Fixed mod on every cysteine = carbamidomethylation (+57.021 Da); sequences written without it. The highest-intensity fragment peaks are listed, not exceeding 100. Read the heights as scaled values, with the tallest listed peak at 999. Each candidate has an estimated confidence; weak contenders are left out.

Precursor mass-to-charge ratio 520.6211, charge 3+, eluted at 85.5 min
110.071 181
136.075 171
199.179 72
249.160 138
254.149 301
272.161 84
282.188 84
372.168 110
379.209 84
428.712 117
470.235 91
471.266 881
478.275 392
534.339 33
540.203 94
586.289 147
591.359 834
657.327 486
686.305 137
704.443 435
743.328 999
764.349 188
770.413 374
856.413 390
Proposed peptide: LGHAVILLGSEHEGK (99%)
PTMs: none | Calculated mass: 1558.8467 Da | Precursor error: -3.4 ppm | Share of listed intensity explained: 55% | Backbone bonds with an ion: 7 of 14 | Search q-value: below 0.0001 | Precursor neutral mass: 1558.841 Da | Order taken from the database: L1-A4, S10-E11, H12-K15
Assignments:
mz,ion
470.235,y4
686.305,y6 +SE
743.328,y7 +G
372.168,y7++
856.413,y8 +L
428.712,y8++
379.209,b4
478.275,b5 +V
591.359,b6 +I
704.443,b7 +L
110.071,imm H

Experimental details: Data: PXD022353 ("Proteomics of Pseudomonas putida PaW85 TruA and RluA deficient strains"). The sample analysed here came from Pseudomonas putida KT2440. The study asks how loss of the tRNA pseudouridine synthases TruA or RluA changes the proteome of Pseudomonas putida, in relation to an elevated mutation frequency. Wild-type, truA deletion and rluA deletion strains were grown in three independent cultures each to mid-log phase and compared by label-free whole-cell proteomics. Cells grown in M9 glucose + casamino acids to mid-log (OD580 ~1.0); whole-cell proteome trypsin digested; label-free LC-MS/MS on Agilent 1200 nanoLC with LTQ Orbitrap XL; MaxQuant/Perseus quantification. The sample: strain: PaW85 (KT2440 isogenic); material: whole cells; genotype: wild type; medium: M9 glucose + casamino acids; time: mid-log phase. Proteins were cut into peptides with trypsin. For these measurements the instrument was LTQ Orbitrap XL.